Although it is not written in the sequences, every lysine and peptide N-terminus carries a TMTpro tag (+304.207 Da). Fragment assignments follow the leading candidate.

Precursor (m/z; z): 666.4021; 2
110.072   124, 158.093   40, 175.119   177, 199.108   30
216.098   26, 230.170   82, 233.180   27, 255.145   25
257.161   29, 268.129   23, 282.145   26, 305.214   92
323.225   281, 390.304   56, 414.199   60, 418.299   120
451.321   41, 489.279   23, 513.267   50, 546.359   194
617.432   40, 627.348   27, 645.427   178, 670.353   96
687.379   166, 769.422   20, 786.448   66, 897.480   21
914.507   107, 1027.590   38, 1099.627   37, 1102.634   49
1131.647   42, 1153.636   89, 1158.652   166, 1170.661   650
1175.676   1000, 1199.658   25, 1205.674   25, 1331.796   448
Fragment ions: y1 175.119 | y4 489.279 | y6 687.379 | y7 786.448 | y8 914.507 | b1 418.299 | b2 546.359 | b3 645.427 | y1-NH3 158.093 | y2-NH3 257.161 | y6-NH3 670.353 | y7-NH3 769.422 | y8-NH3 897.480 | a1 390.304 | a3 617.432 | p 1331.796 | int(PTSQ) 414.199 | int(PTSQV) 513.267 | whole tag 305.214
Peptide: LQVPTSQVR (prob. 0.99)
PTMs: only the fixed ones | Calculated mass: 1330.7893 Da | Matched intensity: 41% | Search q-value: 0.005 | From protein: Myotilin (MYOT, Q9UBF9) | Residues: 220-228 | Observed mass: 1330.790 Da | Residues whose order the peaks leave open: P4-T5, S6-V8

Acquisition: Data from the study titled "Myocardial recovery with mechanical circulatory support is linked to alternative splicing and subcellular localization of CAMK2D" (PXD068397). Source organism: Homo sapiens. The proteins were cleaved with trypsin. MS used: Q Exactive HF-X. Note that fragments of known charge are reported as if singly charged.